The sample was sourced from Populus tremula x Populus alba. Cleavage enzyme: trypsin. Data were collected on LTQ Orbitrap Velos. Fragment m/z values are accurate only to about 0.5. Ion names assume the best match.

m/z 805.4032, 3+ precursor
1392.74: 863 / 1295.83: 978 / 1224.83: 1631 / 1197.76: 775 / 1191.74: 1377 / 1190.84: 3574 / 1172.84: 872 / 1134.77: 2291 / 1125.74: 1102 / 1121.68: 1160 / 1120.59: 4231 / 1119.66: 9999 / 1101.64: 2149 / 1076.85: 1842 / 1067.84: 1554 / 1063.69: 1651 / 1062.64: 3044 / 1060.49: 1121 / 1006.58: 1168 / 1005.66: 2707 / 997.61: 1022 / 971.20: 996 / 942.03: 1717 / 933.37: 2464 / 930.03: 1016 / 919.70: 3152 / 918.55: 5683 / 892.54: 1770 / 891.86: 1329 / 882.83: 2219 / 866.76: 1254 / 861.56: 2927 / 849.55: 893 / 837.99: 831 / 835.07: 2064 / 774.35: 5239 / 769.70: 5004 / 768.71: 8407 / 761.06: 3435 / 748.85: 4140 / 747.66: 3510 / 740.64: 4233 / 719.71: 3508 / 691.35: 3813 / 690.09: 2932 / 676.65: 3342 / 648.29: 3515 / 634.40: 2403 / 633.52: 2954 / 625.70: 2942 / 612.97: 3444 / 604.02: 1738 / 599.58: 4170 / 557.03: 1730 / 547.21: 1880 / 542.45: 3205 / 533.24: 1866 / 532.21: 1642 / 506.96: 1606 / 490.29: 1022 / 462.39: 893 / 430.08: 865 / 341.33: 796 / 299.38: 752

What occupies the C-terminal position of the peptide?
Residue: lysine (K).

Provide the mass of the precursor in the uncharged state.
2413.188 Da, which is the difference m/z − 1.00728 multiplied by 3.

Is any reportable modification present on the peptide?
Modifications to report: none.

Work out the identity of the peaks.
- y7, 633.52
- y9 +DL, 861.56
- y10 +G, 918.55
- y11 +S, 1005.66
- y12 +G, 1062.64
- y13 +G, 1119.66
- y17^2+, 774.35
- b10, 997.61
- b12 +NL, 1224.83
- b12^2+, 612.97
- b13 +A, 1295.83
- b16^2+ +GGS, 748.85
- b18^2+ +GD, 835.07
- b19^2+ +L, 891.86
- b20^2+ +T, 942.03
- b25^2+, 1134.77
- y3-18, 299.38
- b15-17, 1392.74
- b25-18^2+, 1125.74
- b13^2+ or b7, 648.29
- y24^2+ or y13-18, 1101.64
- y10 isotope, 919.70
- y11 isotope, 1006.58
- y12 isotope, 1063.69
- y13 isotope, 1120.59

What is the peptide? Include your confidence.
* LVHSGGPYGENLAGGSGDLTGSAAVK, 99%